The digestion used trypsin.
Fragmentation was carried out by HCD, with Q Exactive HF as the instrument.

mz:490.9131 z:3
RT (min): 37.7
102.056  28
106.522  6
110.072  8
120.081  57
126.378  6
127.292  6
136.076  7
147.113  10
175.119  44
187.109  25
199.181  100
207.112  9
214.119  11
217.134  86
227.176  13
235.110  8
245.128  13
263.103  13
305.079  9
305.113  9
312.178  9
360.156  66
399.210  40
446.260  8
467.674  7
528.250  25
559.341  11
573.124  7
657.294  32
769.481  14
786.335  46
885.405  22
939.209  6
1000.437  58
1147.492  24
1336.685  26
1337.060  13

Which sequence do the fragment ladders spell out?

The precursor has m/z 490.9131 and charge 3+, which gives a neutral mass of 1469.717 Da.

Starting from water plus a proton (19.018), the y series reads from the C-terminus:
y1 175.119: +156.101 = R
y2 312.178: +137.059 = H
y3 399.210: +87.032 = S
y4 528.250: +129.040 = E
y5 657.294: +129.044 = E
y6 786.335: +129.041 = E
y7 885.405: +99.070 = V
y8 1000.437: +115.032 = D
y9 1147.492: +147.055 = F
From the final y ion to the full peptide (MH+): 323.23 = an open gap

From these steps alone: [gap 323.23]FDVEEESHR.

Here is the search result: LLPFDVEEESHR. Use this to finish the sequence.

323.23 Da is LLP, whose residues add up to 323.221.
The peptide's calculated mass is 1469.715 Da.

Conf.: very strong, 99%
Assigned peaks: 102.056 -> E immonium, 110.072 -> H immonium, 120.081 -> F immonium, 175.119 -> y1, 199.181 -> a2, 217.134 -> int(PF-CO), 227.176 -> b2, 245.128 -> int(PF), 263.103 -> int(FD), 312.178 -> y2, 360.156 -> int(PFD), 399.210 -> y3, 528.250 -> y4, 657.294 -> y5, 786.335 -> y6, 885.405 -> y7, 1000.437 -> y8, 1147.492 -> y9